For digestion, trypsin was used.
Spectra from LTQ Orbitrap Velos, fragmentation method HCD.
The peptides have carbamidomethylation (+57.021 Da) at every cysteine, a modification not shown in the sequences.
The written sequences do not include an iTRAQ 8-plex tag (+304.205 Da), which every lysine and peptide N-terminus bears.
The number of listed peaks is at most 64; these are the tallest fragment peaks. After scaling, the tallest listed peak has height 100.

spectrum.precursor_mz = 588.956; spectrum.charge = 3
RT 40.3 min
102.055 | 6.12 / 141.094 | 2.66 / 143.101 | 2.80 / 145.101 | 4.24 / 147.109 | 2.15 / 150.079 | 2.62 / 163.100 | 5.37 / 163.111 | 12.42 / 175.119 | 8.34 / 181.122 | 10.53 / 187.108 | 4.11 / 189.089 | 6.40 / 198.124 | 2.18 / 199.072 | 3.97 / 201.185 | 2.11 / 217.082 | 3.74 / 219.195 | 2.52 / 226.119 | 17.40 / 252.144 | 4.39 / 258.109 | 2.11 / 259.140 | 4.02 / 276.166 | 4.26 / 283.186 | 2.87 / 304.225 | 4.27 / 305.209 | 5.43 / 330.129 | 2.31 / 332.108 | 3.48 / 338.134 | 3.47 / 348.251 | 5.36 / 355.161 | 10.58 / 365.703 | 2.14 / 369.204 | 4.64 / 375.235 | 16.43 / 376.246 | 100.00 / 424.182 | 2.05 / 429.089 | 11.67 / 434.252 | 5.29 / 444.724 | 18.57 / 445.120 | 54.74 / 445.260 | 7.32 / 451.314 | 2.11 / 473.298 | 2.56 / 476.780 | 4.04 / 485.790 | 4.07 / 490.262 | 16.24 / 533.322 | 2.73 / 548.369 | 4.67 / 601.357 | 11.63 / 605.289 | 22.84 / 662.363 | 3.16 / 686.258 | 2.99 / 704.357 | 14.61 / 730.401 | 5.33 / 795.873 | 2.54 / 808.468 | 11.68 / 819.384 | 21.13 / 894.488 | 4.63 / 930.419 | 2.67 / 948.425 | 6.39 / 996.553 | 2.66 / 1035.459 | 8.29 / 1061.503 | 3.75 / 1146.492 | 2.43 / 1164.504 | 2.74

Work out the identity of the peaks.
Imm-E (102.055), y1 (175.119), internal ES-28 (189.089), internal PQ-28 (198.124), internal ES-18 (199.072), internal ES (217.082), internal PQ (226.119), internal QE (258.109), y2-17 (259.140), y2 (276.166), cleaved tag (305.209), internal DVD (330.129), internal SED (332.108), a1 (348.251), internal PQE (355.161), y3 (375.235), b1 (376.246), b2 (473.298), y4 (490.262), b3 (601.357), y5 (605.289), internal PQESED (686.258), y6 (704.357), b4 (730.401), y7 (819.384), y8-18 (930.419), y8 (948.425), y9 (1035.459), b7 (1061.503), y10-18 (1146.492), y10 (1164.504)

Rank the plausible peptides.
APQESEDVDDVTR
Estimated confidence: confident

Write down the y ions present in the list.
y1, y2, y3, y4, y5, y6, y7, y8, y9 and y10.

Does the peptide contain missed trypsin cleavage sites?
None were missed.

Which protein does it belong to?
RNA-binding motif protein, X-linked 2 (Rbmx2, B0BN49, Rattus norvegicus), residues 117 to 129.